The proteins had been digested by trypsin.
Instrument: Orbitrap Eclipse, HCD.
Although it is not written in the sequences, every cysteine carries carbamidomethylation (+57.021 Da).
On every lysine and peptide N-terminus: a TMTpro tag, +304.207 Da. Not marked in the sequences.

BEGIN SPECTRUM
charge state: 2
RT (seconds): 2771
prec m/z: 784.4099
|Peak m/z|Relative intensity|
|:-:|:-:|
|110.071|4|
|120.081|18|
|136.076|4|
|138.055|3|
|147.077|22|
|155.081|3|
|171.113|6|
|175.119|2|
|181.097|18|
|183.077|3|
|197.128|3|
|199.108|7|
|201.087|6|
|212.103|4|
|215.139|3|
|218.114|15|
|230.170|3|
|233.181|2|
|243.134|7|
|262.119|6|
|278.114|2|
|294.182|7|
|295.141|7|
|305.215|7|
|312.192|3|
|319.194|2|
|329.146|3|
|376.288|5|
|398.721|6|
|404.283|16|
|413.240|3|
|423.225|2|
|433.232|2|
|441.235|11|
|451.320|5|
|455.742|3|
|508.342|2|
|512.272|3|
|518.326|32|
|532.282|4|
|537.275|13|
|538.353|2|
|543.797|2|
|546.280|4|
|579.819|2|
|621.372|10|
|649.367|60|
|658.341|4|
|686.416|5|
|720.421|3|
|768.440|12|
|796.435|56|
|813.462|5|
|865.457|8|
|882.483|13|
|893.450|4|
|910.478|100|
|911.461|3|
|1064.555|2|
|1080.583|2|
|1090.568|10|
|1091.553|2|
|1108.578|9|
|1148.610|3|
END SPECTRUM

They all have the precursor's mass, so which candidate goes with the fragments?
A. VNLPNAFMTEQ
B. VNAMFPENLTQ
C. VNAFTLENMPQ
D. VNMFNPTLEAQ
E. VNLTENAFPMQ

VNMFNPTLEAQ (D).

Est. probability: 0.99
Peak annotations:
120.081,immonium F
147.077,y1
171.113,internal PT-CO
181.097,internal PT-H2O
197.128,internal TL-H2O
199.108,internal PT
201.087,y2-NH3
212.103,internal NP
215.139,internal TL
218.114,y2
243.134,internal LE
262.119,internal FN
294.182,internal PTL-H2O
305.215,intact tag
312.192,internal PTL
329.146,y3-H2O
376.288,a1
404.283,b1
441.235,internal PTLE
512.272,internal PTLEA
518.326,b2
621.372,a3
649.367,b3
658.341,y6
768.440,a4
796.435,b4
882.483,a5
893.450,b5-NH3
910.478,b5
1080.583,a7
1090.568,b7-H2O
1091.553,b7-NH3
1108.578,b7